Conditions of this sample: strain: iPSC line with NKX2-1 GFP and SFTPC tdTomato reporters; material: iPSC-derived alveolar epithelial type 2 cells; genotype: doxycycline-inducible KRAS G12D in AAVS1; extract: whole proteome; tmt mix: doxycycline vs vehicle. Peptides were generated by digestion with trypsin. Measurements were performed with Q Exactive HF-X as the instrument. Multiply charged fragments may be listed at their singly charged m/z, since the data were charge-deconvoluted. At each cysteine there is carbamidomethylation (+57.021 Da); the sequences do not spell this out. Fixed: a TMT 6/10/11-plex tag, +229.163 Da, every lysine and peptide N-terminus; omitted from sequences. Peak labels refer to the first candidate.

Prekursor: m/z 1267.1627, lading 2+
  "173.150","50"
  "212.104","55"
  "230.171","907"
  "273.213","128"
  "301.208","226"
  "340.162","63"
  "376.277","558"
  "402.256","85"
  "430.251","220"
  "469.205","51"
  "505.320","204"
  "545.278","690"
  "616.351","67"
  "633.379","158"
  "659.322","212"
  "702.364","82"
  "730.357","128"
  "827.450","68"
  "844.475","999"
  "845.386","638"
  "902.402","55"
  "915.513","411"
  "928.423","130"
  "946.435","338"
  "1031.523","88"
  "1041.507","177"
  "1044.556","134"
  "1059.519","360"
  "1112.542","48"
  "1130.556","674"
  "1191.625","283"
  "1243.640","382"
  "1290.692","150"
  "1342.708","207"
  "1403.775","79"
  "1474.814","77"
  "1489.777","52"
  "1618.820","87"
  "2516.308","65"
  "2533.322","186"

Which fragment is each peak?
* 376.277 = y1 +K
* 505.320 = y2 +E
* 633.379 = y3 +Q
* 844.475 = y5 +PN
* 915.513 = y6 +A
* 1044.556 = y7 +E
* 1191.625 = y8 +F
* 1290.692 = y9 +V
* 1403.775 = y10 +L
* 1474.814 = y11 +A
* 301.208 = b1 +A
* 430.251 = b2 +E
* 545.278 = b3 +D
* 659.322 = b4 +N
* 730.357 = b5 +A
* 845.386 = b6 +D
* 946.435 = b7 +T
* 1059.519 = b8 +L
* 1130.556 = b9 +A
* 1243.640 = b10 +L
* 1342.708 = b11 +V
* 1489.777 = b12 +F
* 1618.820 = b13 +E
* 616.351 = y3-NH3
* 827.450 = y5-NH3
* 928.423 = b7-H2O
* 1041.507 = b8-H2O
* 1112.542 = b9-H2O
* 273.213 = a1
* 402.256 = a2
* 702.364 = a5
* 1031.523 = a8
* 2533.322 = parent
* 212.104 = PN internal
* 340.162 = PNQ internal
* 469.205 = PNQE internal
* 230.171 = tag ion

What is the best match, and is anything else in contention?
AEDNADTLALVFEAPNQEK
Match confidence: almost certain, 99%

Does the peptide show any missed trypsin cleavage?
Zero missed sites.

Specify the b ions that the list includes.
b1, b2, b3, b4, b5, b6, b7, b8, b9, b10, b11, b12 and b13.

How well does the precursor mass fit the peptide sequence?
Compared with the calculated m/z (1267.1629), the error amounts to -0.2 ppm.

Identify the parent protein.
Proliferating cell nuclear antigen (PCNA, P12004), residues 92 to 110.